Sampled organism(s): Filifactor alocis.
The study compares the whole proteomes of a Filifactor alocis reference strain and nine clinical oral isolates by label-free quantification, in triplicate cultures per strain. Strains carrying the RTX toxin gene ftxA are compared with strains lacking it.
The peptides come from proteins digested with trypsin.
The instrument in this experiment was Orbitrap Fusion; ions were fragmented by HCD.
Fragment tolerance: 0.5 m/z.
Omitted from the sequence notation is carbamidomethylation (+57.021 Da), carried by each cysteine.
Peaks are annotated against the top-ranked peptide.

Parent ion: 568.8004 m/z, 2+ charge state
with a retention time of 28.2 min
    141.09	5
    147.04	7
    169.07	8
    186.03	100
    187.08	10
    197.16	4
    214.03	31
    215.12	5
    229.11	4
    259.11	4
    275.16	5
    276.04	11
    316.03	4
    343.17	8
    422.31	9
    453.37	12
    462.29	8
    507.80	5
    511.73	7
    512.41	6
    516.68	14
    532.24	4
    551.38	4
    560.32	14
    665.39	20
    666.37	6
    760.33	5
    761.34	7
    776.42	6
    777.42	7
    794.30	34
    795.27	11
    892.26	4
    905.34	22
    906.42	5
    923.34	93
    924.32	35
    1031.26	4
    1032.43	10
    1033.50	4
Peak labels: 186.03 (a2), 923.34 (y8), 924.32 (y8+i), 794.30 (y7), 214.03 (b2), 905.34 (y8-18), 665.39 (y6), 453.37 (y8-18^2), 795.27 (y7+i), 422.31 (y3), 343.17 (b3), 462.29 (y8^2), 147.04 (y1), 777.42 (y7-17), 511.73 (y9^2), 666.37 (y6+i), 776.42 (y7-18), 275.16 (y2), 197.16 (b2-17)
Assignment: NVEEGSVFKK
Probability correct: 99%
Chemical formula: C50H81N13O17
Precursor error: -1.0 ppm
Intensity explained: 75%
Organism: Filifactor alocis
Order taken from the database: G5-V7